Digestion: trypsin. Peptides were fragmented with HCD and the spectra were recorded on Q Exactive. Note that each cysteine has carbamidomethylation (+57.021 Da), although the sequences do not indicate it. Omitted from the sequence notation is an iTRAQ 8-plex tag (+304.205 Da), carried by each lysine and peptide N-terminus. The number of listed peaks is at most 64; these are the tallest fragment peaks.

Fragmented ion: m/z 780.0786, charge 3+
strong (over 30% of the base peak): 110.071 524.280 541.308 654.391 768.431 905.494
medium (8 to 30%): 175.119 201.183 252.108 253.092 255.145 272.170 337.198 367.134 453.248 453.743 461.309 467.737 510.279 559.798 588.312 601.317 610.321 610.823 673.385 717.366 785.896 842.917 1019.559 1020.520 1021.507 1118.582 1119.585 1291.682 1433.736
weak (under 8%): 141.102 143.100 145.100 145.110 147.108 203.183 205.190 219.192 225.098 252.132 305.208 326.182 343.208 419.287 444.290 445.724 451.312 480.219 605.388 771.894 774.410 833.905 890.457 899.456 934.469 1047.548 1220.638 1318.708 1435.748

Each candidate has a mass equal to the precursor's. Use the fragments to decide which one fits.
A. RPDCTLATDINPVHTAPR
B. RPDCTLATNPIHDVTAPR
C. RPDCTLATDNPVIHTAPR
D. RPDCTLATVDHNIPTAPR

D
b and y ion matches: 17 for A, 17 for B, 17 for C and 29 for D.

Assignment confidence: 99%
Identified fragments:
- imm H, 110.07
- y1, 175.12
- internal DH-CO, 225.10
- internal HN, 252.11
- internal DH, 253.09
- y2-NH3, 255.15
- y2, 272.17
- y3-NH3, 326.18
- b3++, 337.20
- y3, 343.21
- internal DHN, 367.13
- y8++, 453.25
- b1, 461.31
- b5++, 467.74
- internal DHNI, 480.22
- b6++, 524.28
- y5, 541.31
- b7++, 559.80
- b8-H2O++, 601.32
- b8++, 610.32
- y11++, 610.82
- y6, 654.39
- b3, 673.39
- b10++, 717.37
- y7, 768.43
- parent-NH3+++, 774.41
- b11++, 785.90
- b12-H2O++, 833.91
- b12++, 842.92
- b13-H2O++, 890.46
- b13++, 899.46
- y8, 905.49
- b5, 934.47
- a6, 1019.56
- y9, 1020.52
- b6, 1047.55
- b7, 1118.58
- y10, 1119.59
- y11, 1220.64
- y12, 1291.68
- b9, 1318.71
- b10, 1433.74